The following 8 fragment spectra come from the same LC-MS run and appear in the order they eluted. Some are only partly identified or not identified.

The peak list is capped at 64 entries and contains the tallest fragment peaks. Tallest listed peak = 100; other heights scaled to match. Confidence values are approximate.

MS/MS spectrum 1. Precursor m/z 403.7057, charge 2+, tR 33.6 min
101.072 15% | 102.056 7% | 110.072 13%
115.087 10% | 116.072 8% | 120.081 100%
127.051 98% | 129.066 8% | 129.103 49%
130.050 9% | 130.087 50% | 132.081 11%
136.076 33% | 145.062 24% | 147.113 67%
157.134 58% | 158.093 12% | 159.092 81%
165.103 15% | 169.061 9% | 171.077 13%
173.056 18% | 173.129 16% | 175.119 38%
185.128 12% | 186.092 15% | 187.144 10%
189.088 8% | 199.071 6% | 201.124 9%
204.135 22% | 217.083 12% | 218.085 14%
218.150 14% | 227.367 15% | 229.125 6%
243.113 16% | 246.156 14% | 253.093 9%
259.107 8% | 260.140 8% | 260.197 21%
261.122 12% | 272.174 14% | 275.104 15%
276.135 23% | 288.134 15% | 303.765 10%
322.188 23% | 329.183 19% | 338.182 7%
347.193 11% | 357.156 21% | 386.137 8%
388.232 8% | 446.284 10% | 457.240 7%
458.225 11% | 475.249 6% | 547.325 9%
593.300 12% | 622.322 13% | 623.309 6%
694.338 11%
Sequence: GDSTWIK, moderate
Fragment matches:
101.072 15% ? | 102.056 7% ? | 110.072 13% ?
115.087 10% ? | 116.072 8% ? | 120.081 100% ?
127.051 98% ? | 129.066 8% ? | 129.103 49% y1-H2O
130.050 9% ? | 130.087 50% y1-NH3 | 132.081 11% ?
136.076 33% ? | 145.062 24% a2 | 147.113 67% y1
157.134 58% ? | 158.093 12% ? | 159.092 81% Imm-W
165.103 15% ? | 169.061 9% ? | 171.077 13% ?
173.056 18% b2 | 173.129 16% ? | 175.119 38% ?
185.128 12% ? | 186.092 15% ? | 187.144 10% ?
189.088 8% ? | 199.071 6% ? | 201.124 9% ?
204.135 22% ? | 217.083 12% ? | 218.085 14% ?
218.150 14% ? | 227.367 15% ? | 229.125 6% ?
243.113 16% ? | 246.156 14% ? | 253.093 9% ?
259.107 8% ? | 260.140 8% ? | 260.197 21% y2
261.122 12% ? | 272.174 14% ? | 275.104 15% ?
276.135 23% ? | 288.134 15% ? | 303.765 10% ?
322.188 23% ? | 329.183 19% ? | 338.182 7% ?
347.193 11% ? | 357.156 21% ? | 386.137 8% ?
388.232 8% ? | 446.284 10% ? | 457.240 7% ?
458.225 11% ? | 475.249 6% ? | 547.325 9% y4
593.300 12% ? | 622.322 13% ? | 623.309 6% ?
694.338 11% ?

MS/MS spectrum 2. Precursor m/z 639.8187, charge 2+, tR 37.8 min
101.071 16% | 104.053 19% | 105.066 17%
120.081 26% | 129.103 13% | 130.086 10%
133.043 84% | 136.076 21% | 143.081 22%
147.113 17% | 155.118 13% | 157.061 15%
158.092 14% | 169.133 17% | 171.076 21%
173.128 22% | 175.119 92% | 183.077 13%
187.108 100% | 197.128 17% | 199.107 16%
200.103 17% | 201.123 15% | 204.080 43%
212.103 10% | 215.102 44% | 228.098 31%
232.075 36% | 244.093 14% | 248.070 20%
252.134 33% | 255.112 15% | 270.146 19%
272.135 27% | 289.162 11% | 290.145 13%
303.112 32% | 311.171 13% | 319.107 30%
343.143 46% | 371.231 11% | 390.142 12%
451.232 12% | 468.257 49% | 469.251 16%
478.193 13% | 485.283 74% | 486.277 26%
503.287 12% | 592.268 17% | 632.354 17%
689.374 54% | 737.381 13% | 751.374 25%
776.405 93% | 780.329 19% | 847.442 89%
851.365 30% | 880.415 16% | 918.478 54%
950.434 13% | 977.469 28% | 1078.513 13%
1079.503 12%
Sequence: DVAQQSFDQIK, moderate
Fragment matches:
101.071 16% Imm-Q | 104.053 19% ? | 105.066 17% ?
120.081 26% Imm-F | 129.103 13% y1-H2O | 130.086 10% y1-NH3
133.043 84% ? | 136.076 21% ? | 143.081 22% ?
147.113 17% y1 | 155.118 13% ? | 157.061 15% ?
158.092 14% ? | 169.133 17% ? | 171.076 21% ?
173.128 22% ? | 175.119 92% ? | 183.077 13% ?
187.108 100% a2 | 197.128 17% ? | 199.107 16% ?
200.103 17% ? | 201.123 15% ? | 204.080 43% ?
212.103 10% ? | 215.102 44% b2 | 228.098 31% ?
232.075 36% ? | 244.093 14% ? | 248.070 20% ?
252.134 33% ? | 255.112 15% ? | 270.146 19% ?
272.135 27% ? | 289.162 11% ? | 290.145 13% ?
303.112 32% ? | 311.171 13% ? | 319.107 30% ?
343.143 46% ? | 371.231 11% y3-NH3 | 390.142 12% ?
451.232 12% ? | 468.257 49% ? | 469.251 16% ?
478.193 13% ? | 485.283 74% ? | 486.277 26% ?
503.287 12% y4 | 592.268 17% ? | 632.354 17% ?
689.374 54% ? | 737.381 13% y6 | 751.374 25% ?
776.405 93% ? | 780.329 19% ? | 847.442 89% y7-H2O
851.365 30% ? | 880.415 16% ? | 918.478 54% ?
950.434 13% ? | 977.469 28% ? | 1078.513 13% ?
1079.503 12% ?

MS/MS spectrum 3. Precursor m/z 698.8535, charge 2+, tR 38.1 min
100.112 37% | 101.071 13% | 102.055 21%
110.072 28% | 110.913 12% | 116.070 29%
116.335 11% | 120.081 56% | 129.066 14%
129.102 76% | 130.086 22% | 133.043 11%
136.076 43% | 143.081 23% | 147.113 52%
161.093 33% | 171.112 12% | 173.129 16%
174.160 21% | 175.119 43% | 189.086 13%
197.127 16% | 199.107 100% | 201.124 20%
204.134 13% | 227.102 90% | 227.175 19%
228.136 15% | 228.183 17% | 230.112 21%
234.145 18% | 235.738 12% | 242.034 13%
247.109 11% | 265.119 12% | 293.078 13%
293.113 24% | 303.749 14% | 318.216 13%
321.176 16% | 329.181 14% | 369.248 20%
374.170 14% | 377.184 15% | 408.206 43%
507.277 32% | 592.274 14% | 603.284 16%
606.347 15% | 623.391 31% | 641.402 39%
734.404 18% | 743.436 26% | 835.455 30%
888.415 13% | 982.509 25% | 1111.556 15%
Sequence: TSPEFTQVVSSSK, very high
Mods: none; Bonds covered: 11 of 12; Residues the ladder does not order: T1-S2
Fragment matches:
100.112 37% ? | 101.071 13% Imm-Q | 102.055 21% Imm-E
110.072 28% ? | 110.913 12% ? | 116.070 29% ?
116.335 11% ? | 120.081 56% Imm-F | 129.066 14% ?
129.102 76% y1-H2O | 130.086 22% y1-NH3 | 133.043 11% ?
136.076 43% ? | 143.081 23% ? | 147.113 52% y1
161.093 33% a2 | 171.112 12% ? | 173.129 16% ?
174.160 21% ? | 175.119 43% ? | 189.086 13% b2
197.127 16% ? | 199.107 100% ? | 201.124 20% ?
204.134 13% ? | 227.102 90% ? | 227.175 19% ?
228.136 15% ? | 228.183 17% ? | 230.112 21% ?
234.145 18% y2 | 235.738 12% ? | 242.034 13% ?
247.109 11% ? | 265.119 12% ? | 293.078 13% ?
293.113 24% ? | 303.749 14% ? | 318.216 13% ?
321.176 16% y3 | 329.181 14% int TQV | 369.248 20% ?
374.170 14% int PEF | 377.184 15% int FTQ | 408.206 43% y4
507.277 32% y5 | 592.274 14% ? | 603.284 16% ?
606.347 15% y6 | 623.391 31% ? | 641.402 39% ?
734.404 18% y7 | 743.436 26% ? | 835.455 30% y8
888.415 13% ? | 982.509 25% y9 | 1111.556 15% y10

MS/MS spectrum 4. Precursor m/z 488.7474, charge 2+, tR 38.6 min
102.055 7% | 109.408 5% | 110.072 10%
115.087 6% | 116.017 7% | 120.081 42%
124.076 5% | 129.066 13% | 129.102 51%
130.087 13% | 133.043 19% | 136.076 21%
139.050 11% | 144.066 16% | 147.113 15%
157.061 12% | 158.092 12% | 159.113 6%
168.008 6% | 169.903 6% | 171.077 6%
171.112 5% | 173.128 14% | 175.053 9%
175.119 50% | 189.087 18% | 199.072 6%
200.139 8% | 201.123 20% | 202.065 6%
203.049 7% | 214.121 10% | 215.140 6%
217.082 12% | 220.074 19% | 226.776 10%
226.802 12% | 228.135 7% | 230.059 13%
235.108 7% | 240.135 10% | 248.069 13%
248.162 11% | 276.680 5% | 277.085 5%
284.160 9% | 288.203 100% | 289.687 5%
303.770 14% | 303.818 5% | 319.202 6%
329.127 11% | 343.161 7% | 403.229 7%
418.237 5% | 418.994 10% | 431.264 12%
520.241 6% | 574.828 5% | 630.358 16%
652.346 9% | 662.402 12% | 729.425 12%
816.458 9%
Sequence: C[+57.0215]SVNIDIR, high
Mods: carbamidomethylation on C1; Bonds covered: 6 of 7; Residues the ladder does not order: N4-I5
Fragment matches:
102.055 7% ? | 109.408 5% ? | 110.072 10% ?
115.087 6% ? | 116.017 7% ? | 120.081 42% ?
124.076 5% ? | 129.066 13% ? | 129.102 51% ?
130.087 13% ? | 133.043 19% a1 | 136.076 21% ?
139.050 11% ? | 144.066 16% ? | 147.113 15% ?
157.061 12% ? | 158.092 12% y1-NH3 | 159.113 6% ?
168.008 6% ? | 169.903 6% ? | 171.077 6% ?
171.112 5% ? | 173.128 14% ? | 175.053 9% ?
175.119 50% y1 | 189.087 18% ? | 199.072 6% ?
200.139 8% ? | 201.123 20% ? | 202.065 6% ?
203.049 7% ? | 214.121 10% ? | 215.140 6% ?
217.082 12% ? | 220.074 19% a2 | 226.776 10% ?
226.802 12% ? | 228.135 7% ? | 230.059 13% b2-H2O
235.108 7% ? | 240.135 10% ? | 248.069 13% b2
248.162 11% ? | 276.680 5% ? | 277.085 5% ?
284.160 9% ? | 288.203 100% y2 | 289.687 5% ?
303.770 14% ? | 303.818 5% ? | 319.202 6% ?
329.127 11% b3-H2O | 343.161 7% int NID | 403.229 7% y3
418.237 5% ? | 418.994 10% ? | 431.264 12% ?
520.241 6% ? | 574.828 5% ? | 630.358 16% y5
652.346 9% ? | 662.402 12% ? | 729.425 12% y6
816.458 9% y7

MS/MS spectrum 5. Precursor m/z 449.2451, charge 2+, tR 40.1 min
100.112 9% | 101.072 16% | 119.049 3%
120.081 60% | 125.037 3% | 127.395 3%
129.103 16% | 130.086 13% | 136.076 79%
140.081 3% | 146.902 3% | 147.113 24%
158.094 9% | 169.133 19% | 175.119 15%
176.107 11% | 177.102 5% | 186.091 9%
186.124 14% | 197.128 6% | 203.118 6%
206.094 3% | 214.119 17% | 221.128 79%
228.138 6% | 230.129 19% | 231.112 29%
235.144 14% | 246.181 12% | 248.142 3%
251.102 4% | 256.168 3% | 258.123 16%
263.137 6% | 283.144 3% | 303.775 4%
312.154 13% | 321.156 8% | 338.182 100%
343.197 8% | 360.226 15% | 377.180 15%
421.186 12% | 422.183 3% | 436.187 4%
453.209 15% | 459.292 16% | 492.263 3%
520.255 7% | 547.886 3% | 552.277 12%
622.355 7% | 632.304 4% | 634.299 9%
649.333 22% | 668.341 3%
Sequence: QFYVNVK, high
Mods: none; Bonds covered: 5 of 6; Residues the ladder does not order: Q1-F2
Fragment matches:
100.112 9% ? | 101.072 16% a1 | 119.049 3% ?
120.081 60% Imm-F | 125.037 3% ? | 127.395 3% ?
129.103 16% y1-H2O | 130.086 13% y1-NH3 | 136.076 79% Imm-Y
140.081 3% ? | 146.902 3% ? | 147.113 24% y1
158.094 9% ? | 169.133 19% ? | 175.119 15% ?
176.107 11% ? | 177.102 5% ? | 186.091 9% ?
186.124 14% ? | 197.128 6% ? | 203.118 6% ?
206.094 3% ? | 214.119 17% ? | 221.128 79% ?
228.138 6% ? | 230.129 19% ? | 231.112 29% ?
235.144 14% ? | 246.181 12% y2 | 248.142 3% a2
251.102 4% ? | 256.168 3% ? | 258.123 16% b2-H2O
263.137 6% ? | 283.144 3% ? | 303.775 4% ?
312.154 13% ? | 321.156 8% ? | 338.182 100% ?
343.197 8% y3-NH3 | 360.226 15% y3 | 377.180 15% int YVN
421.186 12% b3-H2O | 422.183 3% ? | 436.187 4% ?
453.209 15% ? | 459.292 16% y4 | 492.263 3% ?
520.255 7% b4-H2O | 547.886 3% ? | 552.277 12% ?
622.355 7% y5 | 632.304 4% ? | 634.299 9% b5-H2O
649.333 22% ? | 668.341 3% ?

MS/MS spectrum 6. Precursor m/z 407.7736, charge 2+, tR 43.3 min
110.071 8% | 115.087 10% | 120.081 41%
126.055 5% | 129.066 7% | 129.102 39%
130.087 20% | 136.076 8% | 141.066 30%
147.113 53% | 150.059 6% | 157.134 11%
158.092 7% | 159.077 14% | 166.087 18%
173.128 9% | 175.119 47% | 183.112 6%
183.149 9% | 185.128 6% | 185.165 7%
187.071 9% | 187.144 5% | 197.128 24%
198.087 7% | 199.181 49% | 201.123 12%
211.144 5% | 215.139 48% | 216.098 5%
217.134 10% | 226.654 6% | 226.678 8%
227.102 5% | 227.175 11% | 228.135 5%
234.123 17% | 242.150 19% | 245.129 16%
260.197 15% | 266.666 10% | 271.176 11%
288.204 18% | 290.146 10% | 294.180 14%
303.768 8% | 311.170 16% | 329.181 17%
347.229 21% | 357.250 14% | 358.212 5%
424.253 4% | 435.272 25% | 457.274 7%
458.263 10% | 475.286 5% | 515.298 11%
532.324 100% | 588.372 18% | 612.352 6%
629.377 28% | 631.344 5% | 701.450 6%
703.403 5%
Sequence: LIIQSIK, high
Mods: none; Bonds covered: 6 of 6; Residues the ladder does not order: none
Fragment matches:
110.071 8% ? | 115.087 10% ? | 120.081 41% ?
126.055 5% ? | 129.066 7% ? | 129.102 39% y1-H2O
130.087 20% y1-NH3 | 136.076 8% ? | 141.066 30% ?
147.113 53% y1 | 150.059 6% ? | 157.134 11% ?
158.092 7% ? | 159.077 14% ? | 166.087 18% ?
173.128 9% ? | 175.119 47% ? | 183.112 6% ?
183.149 9% ? | 185.128 6% ? | 185.165 7% ?
187.071 9% ? | 187.144 5% ? | 197.128 24% ?
198.087 7% ? | 199.181 49% a2 | 201.123 12% ?
211.144 5% ? | 215.139 48% ? | 216.098 5% ?
217.134 10% ? | 226.654 6% ? | 226.678 8% ?
227.102 5% ? | 227.175 11% b2 | 228.135 5% ?
234.123 17% ? | 242.150 19% ? | 245.129 16% ?
260.197 15% y2 | 266.666 10% ? | 271.176 11% ?
288.204 18% ? | 290.146 10% ? | 294.180 14% ?
303.768 8% ? | 311.170 16% int IQS-H2O | 329.181 17% int IQS
347.229 21% y3 | 357.250 14% ? | 358.212 5% ?
424.253 4% ? | 435.272 25% ? | 457.274 7% y4-H2O
458.263 10% y4-NH3 | 475.286 5% y4 | 515.298 11% ?
532.324 100% ? | 588.372 18% y5 | 612.352 6% ?
629.377 28% ? | 631.344 5% ? | 701.450 6% y6
703.403 5% ?

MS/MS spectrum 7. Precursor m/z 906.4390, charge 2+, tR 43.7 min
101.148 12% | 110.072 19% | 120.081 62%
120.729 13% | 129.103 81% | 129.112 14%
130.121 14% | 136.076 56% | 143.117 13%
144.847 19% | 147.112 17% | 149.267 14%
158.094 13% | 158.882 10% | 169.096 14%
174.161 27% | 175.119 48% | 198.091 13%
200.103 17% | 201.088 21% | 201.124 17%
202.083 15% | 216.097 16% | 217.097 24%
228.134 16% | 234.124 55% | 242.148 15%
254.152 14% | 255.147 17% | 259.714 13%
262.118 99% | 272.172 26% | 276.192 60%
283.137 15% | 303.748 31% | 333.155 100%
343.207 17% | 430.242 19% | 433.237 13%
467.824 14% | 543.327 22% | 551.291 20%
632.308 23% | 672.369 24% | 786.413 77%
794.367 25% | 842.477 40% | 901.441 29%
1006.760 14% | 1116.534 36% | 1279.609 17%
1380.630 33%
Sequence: not identified
Seems to contain ions of: NFAVTYSQNNELSAPR, charge 2, m/z 905.94; its peaks: 175.119 -> y1 | 262.118 -> b2 | 272.172 -> y2 | 333.155 -> b3 | 343.207 -> y3 | 430.242 -> y4 | 543.327 -> y5 | 672.369 -> y6 | 786.413 -> y7

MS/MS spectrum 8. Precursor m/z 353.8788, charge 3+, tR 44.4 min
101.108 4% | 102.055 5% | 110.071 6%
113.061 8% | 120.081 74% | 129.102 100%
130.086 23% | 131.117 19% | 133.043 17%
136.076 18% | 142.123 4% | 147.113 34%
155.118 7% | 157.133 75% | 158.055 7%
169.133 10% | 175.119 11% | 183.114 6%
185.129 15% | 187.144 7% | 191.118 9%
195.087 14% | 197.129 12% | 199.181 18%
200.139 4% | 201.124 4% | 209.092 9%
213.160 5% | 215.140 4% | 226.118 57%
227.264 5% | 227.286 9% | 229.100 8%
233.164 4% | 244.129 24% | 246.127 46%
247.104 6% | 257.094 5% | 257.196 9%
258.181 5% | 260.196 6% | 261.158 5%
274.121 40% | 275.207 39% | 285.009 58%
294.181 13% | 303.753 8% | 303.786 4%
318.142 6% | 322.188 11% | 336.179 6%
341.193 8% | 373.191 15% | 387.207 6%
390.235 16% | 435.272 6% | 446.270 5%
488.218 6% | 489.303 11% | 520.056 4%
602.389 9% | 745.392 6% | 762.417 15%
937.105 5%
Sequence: ALIC[+57.0215]LVDKK, very high
Mods: carbamidomethylation on C4; Bonds covered: 7 of 8; Residues the ladder does not order: A1-L2
Fragment matches:
101.108 4% Imm-K | 102.055 5% ? | 110.071 6% ?
113.061 8% ? | 120.081 74% ? | 129.102 100% y1-H2O
130.086 23% y1-NH3 | 131.117 19% ? | 133.043 17% Imm-C(cam)
136.076 18% ? | 142.123 4% ? | 147.113 34% y1
155.118 7% ? | 157.133 75% a2 | 158.055 7% ?
169.133 10% ? | 175.119 11% ? | 183.114 6% ?
185.129 15% b2 | 187.144 7% ? | 191.118 9% ?
195.087 14% ? | 197.129 12% ? | 199.181 18% ?
200.139 4% ? | 201.124 4% ? | 209.092 9% ?
213.160 5% ? | 215.140 4% ? | 226.118 57% ?
227.264 5% ? | 227.286 9% ? | 229.100 8% ?
233.164 4% ? | 244.129 24% ? | 246.127 46% ?
247.104 6% ? | 257.094 5% ? | 257.196 9% y2-H2O
258.181 5% y2-NH3 | 260.196 6% ? | 261.158 5% ?
274.121 40% ? | 275.207 39% y2 | 285.009 58% ?
294.181 13% ? | 303.753 8% ? | 303.786 4% ?
318.142 6% ? | 322.188 11% ? | 336.179 6% ?
341.193 8% ? | 373.191 15% int C[+57.0215]LV | 387.207 6% int LIC[+57.0215]
390.235 16% y3 | 435.272 6% ? | 446.270 5% ?
488.218 6% int C[+57.0215]LVD | 489.303 11% y4 | 520.056 4% ?
602.389 9% y5 | 745.392 6% y6-NH3 | 762.417 15% y6
937.105 5% ?

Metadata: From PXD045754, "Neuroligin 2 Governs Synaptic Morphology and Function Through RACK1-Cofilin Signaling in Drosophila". The origin of the sample is Drosophila melanogaster. The sample: extract: affinity pull-down. Proteins were proteolysed with trypsin. Recorded with HCD fragmentation (instrument: Q Exactive).